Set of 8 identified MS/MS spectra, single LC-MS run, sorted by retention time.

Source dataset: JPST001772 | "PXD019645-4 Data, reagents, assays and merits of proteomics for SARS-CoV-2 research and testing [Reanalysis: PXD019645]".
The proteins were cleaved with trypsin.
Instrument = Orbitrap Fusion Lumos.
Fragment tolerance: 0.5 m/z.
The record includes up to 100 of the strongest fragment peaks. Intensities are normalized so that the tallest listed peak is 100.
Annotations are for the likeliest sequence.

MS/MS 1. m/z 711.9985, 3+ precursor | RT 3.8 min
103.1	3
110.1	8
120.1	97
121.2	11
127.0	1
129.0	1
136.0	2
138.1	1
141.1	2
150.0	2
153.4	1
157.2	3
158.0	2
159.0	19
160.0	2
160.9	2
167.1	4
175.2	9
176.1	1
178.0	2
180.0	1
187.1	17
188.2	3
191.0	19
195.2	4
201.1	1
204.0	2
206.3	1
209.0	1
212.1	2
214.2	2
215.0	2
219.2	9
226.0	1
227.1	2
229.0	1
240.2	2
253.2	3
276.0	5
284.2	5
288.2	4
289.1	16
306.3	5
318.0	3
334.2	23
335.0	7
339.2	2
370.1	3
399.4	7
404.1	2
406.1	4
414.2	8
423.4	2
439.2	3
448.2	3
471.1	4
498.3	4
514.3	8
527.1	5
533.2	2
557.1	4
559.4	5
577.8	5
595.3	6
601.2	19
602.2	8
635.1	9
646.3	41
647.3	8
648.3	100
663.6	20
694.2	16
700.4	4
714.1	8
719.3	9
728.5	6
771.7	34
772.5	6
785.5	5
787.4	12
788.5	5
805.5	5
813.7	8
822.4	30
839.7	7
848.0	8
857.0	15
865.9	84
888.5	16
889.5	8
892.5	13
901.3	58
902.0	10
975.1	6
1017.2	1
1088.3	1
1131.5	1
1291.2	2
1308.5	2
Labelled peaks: 175.2 = y1, 514.3 = y4, 601.2 = y5, 700.4 = y6, 787.4 = y7, 888.5 = y8, 635.1 = y11^2, 663.6 = y12^2, 771.7 = y14^2, 865.9 = y16^2, 901.3 = y17^2, 187.1 = b2, 334.2 = b3, 157.2 = y1-H2O, 159.0 = a2, 306.3 = a3, 719.3 = y13-NH3^2 or y13-H2O^2, 110.1 = H immonium, 120.1 = F immonium, 602.2 = y5 13C, 788.5 = y7 13C, 889.5 = y8 13C
Candidate: DAFASTSEGHDKTSVSTHTR 0.99
Formula: C87H136N28O35

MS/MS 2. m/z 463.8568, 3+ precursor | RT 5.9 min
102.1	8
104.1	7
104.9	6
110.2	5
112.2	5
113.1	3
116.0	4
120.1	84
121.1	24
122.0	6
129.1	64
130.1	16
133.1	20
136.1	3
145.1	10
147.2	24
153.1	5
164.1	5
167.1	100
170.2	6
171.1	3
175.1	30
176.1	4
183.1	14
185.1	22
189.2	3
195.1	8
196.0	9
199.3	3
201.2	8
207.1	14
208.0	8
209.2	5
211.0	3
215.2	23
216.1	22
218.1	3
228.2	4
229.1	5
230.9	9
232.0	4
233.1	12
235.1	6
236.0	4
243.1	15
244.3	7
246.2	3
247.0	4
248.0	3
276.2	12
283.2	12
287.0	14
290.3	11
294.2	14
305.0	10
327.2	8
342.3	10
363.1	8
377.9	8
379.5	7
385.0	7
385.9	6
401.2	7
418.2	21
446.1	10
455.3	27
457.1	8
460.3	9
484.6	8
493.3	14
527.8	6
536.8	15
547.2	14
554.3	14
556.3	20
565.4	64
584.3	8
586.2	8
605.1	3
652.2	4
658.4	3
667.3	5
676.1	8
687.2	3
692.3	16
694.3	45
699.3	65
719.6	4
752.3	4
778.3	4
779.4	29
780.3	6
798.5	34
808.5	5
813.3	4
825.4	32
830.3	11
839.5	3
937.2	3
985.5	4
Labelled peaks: 175.1 = y1, 290.3 = y2, 418.2 = y3, 565.4 = y4, 694.3 = y5, 825.4 = y6, 985.5 = y7, 493.3 = y7^2, 536.8 = y8^2, 401.2 = y3-NH3, 556.3 = y9-H2O^2, 243.1 = b2-H2O, 547.2 = b5-H2O, 102.1 = a1, 233.1 = a2, 283.2 = b5^2 or y4^2, 104.1 = M immonium, 120.1 = F immonium
Candidate: EMGSC[+57.0215]MEFKDR 0.99
Formula: C55H88N16O20S3

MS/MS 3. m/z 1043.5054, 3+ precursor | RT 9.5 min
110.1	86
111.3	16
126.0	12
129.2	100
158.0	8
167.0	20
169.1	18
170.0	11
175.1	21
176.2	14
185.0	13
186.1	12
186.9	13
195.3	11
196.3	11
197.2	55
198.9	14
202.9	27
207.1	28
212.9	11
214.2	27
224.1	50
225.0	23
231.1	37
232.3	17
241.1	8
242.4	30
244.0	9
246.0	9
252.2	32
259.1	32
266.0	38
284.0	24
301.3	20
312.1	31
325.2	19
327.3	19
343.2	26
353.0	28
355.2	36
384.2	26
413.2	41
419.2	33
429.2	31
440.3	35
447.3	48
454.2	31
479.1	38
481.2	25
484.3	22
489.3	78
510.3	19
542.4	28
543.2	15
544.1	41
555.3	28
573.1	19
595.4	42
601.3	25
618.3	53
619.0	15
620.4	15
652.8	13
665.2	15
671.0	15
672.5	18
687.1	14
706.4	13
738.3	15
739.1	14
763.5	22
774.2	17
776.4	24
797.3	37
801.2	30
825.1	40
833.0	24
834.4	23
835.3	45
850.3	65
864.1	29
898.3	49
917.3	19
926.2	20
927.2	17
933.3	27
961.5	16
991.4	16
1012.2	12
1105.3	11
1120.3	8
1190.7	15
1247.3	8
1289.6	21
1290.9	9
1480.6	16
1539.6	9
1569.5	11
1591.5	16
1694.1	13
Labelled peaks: 175.1 = y1, 489.3 = y4, 618.3 = y5, 834.4 = y7, 933.3 = y8, 1190.7 = y11, 1289.6 = y12, 1539.6 = y14, 242.4 = b2, 343.2 = b3, 601.3 = b5, 301.3 = b5^2, 738.3 = b14^2, 864.1 = b16^2, 384.2 = y3-H2O, 224.1 = b2-H2O, 325.2 = b3-H2O, 454.2 = b4-H2O, 1247.3 = b24-H2O^2, 214.2 = a2, 110.1 = H immonium
Candidate: KLTEESLTSDAANDNHIVAEGVSEESLNR 0.99
Formula: C128H210N38O53

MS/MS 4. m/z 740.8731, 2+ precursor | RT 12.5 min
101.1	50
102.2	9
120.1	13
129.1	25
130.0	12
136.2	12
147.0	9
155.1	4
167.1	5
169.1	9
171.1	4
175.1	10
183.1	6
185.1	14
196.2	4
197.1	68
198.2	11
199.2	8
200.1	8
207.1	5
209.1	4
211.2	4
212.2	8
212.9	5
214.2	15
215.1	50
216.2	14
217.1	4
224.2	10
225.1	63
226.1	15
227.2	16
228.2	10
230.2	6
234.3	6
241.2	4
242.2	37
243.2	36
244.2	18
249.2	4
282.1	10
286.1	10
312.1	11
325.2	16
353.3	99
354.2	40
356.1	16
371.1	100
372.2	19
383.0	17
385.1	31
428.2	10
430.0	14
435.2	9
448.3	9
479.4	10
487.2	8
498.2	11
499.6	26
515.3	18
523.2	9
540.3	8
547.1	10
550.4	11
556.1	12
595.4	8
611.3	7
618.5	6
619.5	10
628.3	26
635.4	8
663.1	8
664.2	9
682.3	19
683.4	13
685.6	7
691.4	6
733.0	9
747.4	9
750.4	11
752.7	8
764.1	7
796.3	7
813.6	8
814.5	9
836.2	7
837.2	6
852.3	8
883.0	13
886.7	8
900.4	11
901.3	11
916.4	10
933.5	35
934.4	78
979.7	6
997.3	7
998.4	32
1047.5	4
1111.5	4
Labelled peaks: 147.0 = y1, 234.3 = y2, 448.3 = y4, 595.4 = y5, 682.3 = y6, 900.4 = y8, 997.3 = y9, 371.1 = b3, 129.1 = y1-H2O, 796.3 = y7-NH3, 225.1 = b2-H2O, 353.3 = b3-H2O, 215.1 = a2, 372.2 = b3 13C
Candidate: ELQLPSMSM[+15.9949]LTSK 0.99
Formula: C62H109N15O22S2

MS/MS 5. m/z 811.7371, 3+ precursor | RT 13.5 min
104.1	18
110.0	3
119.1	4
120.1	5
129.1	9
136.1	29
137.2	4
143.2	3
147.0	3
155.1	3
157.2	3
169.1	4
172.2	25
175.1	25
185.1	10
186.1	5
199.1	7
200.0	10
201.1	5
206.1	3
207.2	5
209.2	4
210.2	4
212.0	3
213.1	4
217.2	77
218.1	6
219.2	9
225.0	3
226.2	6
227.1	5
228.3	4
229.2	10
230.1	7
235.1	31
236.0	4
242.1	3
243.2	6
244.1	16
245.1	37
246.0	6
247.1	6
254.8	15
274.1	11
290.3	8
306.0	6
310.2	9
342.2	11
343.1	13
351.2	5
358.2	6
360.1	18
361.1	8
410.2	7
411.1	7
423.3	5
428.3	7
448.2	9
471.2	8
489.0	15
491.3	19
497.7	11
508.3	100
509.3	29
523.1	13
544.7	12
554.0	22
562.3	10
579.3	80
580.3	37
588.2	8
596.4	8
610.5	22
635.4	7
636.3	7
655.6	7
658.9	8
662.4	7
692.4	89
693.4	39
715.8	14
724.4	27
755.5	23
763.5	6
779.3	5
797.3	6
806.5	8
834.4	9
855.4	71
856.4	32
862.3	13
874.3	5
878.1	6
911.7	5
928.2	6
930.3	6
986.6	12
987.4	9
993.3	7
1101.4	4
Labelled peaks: 175.1 = y1, 274.1 = y2, 508.3 = y4, 254.8 = y4^2, 579.3 = y5, 692.4 = y6, 855.4 = y7, 986.6 = y8, 1101.4 = y9, 245.1 = b2, 360.1 = b3, 489.0 = b4, 636.3 = b5, 993.3 = b8, 497.7 = b8^2, 554.0 = b9^2, 610.5 = b10^2, 724.4 = b12^2, 491.3 = y4-NH3, 562.3 = y5-NH3, 471.2 = b4-H2O, 217.2 = a2, 715.8 = b12-NH3^2 or b12-H2O^2, 862.3 = b14-H2O^2 or b7-NH3, 104.1 = M immonium, 110.0 = H immonium, 136.1 = Y immonium, 509.3 = y4 13C, 580.3 = y5 13C, 693.4 = y6 13C, 856.4 = y7 13C, 987.4 = y8 13C
Candidate: MLDEM[+15.9949]KDNLLLDMYLAPHVR 0.99
Formula: C106H173N27O32S3

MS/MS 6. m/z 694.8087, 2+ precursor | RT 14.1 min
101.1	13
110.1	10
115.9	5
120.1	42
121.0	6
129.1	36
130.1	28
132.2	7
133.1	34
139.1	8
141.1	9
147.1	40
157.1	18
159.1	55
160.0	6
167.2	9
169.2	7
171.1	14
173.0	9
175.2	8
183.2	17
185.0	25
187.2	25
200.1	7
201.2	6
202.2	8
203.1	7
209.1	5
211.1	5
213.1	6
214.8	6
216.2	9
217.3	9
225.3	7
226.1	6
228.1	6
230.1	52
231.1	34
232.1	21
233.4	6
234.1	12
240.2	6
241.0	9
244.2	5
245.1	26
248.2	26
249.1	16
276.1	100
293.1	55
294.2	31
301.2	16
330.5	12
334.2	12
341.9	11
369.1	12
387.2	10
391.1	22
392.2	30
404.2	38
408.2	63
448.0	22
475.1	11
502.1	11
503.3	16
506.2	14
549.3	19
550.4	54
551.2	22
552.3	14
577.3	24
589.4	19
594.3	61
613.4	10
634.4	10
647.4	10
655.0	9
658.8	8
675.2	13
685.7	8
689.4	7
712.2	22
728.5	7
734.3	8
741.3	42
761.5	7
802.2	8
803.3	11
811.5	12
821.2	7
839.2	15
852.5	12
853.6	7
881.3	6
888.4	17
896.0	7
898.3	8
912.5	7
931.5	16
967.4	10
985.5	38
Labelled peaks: 147.1 = y1, 408.2 = y3, 594.3 = y4, 741.3 = y5, 888.4 = y6, 985.5 = y7, 276.1 = b2, 404.2 = b3, 129.1 = y1-H2O, 577.3 = y4-NH3, 387.2 = b3-NH3, 133.1 = a1, 685.7 = prec-H2O^2, 120.1 = F immonium, 159.1 = W immonium
Candidate: C[+57.0215]DQPFFWNFK 0.99
Formula: C67H85N15O16S

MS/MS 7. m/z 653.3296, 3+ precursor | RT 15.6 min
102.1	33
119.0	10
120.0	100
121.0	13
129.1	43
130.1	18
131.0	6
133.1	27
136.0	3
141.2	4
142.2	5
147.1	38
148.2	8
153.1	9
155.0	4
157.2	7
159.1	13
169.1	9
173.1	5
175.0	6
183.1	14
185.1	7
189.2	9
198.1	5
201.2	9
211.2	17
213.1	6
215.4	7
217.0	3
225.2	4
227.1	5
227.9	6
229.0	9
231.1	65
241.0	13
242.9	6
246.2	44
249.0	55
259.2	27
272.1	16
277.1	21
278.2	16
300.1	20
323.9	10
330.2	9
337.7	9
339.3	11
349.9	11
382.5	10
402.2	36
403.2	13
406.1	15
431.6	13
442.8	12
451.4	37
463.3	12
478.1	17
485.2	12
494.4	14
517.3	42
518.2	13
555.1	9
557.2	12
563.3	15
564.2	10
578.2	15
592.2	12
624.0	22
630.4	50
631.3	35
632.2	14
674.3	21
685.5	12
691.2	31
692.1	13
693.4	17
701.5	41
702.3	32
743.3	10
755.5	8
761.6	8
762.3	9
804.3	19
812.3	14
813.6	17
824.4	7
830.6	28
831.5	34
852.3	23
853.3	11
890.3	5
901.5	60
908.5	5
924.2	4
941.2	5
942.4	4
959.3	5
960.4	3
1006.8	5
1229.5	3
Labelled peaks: 147.1 = y1, 246.2 = y2, 173.1 = y3^2, 402.2 = y4, 517.3 = y5, 259.2 = y5^2, 630.4 = y6, 701.5 = y7, 830.6 = y8, 478.1 = b3, 852.3 = b6, 129.1 = y1-H2O, 674.3 = b5-H2O, 563.3 = a4, 824.4 = a6, 120.0 = F immonium, 136.0 = Y immonium, 159.1 = W immonium, 403.2 = y4 13C, 518.2 = y5 13C, 853.3 = b6 13C
Candidate: KYWLTC[+57.0215]FEEALDGVVK 0.99
Formula: C91H136N20O26S

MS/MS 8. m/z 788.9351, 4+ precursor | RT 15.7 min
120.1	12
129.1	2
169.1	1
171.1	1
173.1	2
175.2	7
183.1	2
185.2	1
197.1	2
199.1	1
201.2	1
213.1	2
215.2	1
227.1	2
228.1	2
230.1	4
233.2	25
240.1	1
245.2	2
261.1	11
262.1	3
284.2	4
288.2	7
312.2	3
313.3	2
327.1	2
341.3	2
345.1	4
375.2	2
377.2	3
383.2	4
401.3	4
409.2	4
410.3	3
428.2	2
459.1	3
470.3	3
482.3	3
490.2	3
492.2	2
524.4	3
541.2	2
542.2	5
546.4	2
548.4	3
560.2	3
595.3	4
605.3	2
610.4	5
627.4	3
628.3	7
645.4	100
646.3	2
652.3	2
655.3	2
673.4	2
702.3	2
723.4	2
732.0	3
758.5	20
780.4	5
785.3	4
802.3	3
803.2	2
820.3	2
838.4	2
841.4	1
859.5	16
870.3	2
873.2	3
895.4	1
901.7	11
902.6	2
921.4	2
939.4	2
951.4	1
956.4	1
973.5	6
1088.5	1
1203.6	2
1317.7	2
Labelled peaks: 175.2 = y1, 409.2 = y3, 524.4 = y4, 780.4 = y6, 895.4 = y7, 546.4 = y9^2, 610.4 = y10^2, 873.2 = y15^2, 901.7 = y16^2, 169.1 = b2, 284.2 = b3, 383.2 = b4, 482.3 = b5, 723.4 = b8, 645.4 = b20^3
Candidate: APDVVIGADTIVTVGGLILEKPVDKQDAYR 0.99
Formula: C141H234N36O45